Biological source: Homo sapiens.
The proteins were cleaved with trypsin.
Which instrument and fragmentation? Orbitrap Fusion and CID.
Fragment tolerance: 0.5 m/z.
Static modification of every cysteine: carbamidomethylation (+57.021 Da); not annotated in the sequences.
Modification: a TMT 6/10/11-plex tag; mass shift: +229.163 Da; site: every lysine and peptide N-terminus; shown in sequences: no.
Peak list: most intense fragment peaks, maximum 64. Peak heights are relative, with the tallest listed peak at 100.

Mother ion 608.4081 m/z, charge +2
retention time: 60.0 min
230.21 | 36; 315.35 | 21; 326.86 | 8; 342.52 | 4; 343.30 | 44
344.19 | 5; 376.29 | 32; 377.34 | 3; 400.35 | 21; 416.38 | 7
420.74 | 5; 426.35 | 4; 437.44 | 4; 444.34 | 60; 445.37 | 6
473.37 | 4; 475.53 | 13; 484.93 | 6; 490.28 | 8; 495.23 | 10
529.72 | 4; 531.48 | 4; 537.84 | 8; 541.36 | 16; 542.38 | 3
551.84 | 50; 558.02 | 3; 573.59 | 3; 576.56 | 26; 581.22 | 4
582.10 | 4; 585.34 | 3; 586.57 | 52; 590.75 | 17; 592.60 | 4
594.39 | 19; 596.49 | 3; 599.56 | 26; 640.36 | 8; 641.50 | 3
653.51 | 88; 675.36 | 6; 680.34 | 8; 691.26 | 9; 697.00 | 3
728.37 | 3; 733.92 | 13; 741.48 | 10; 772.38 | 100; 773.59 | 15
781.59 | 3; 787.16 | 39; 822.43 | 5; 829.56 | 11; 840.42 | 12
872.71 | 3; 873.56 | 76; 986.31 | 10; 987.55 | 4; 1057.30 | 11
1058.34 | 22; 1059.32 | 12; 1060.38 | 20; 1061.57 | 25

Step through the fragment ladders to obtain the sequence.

Neutral precursor mass: 1214.802 Da, from m/z 608.4081 at charge 2+.

Take water plus a proton (19.018) as the start and read the y series from the C-terminus:
y1 376.29: +357.27 = K(+229.16)
y2 475.53: +99.24 = V
y3 576.56: +101.03 = T
y5 772.38: +195.82 = a gap (could be P + V, in either order)
y6 873.56: +101.18 = T
The gap from the last y ion to the whole peptide (MH+) is 342.25, which corresponds to L/I with the terminal +229.16

b series, read from the N-terminus, beginning at a proton (1.007):
b1 343.30: +342.29 = L/I with the terminal +229.16
b2 444.34: +101.04 = T
b3 541.36: +97.02 = P
b4 640.36: +99.00 = V
b5 741.48: +101.12 = T
b6 840.42: +98.94 = V
Spacing between the final b ion and MH+ minus water: 357.38 = K(+229.16)

The peptide in the match is ITPVTVK, at 1214.800 Da by calculation. The ladders do not distinguish L from I.

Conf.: confident
Explained peaks:
- y1, 376.29
- y2, 475.53
- y3, 576.56
- y5, 772.38
- y6, 873.56
- y6 2+, 437.44
- b1, 343.30
- b2, 444.34
- b3, 541.36
- b4, 640.36
- b5, 741.48
- b6, 840.42
- b2-H2O, 426.35
- a1, 315.35
- a2, 416.38
- precursor-H2O 2+, 599.56
- y1 isotope, 377.34
- b2 isotope, 445.37
- b3 isotope, 542.38
- b4 isotope, 641.50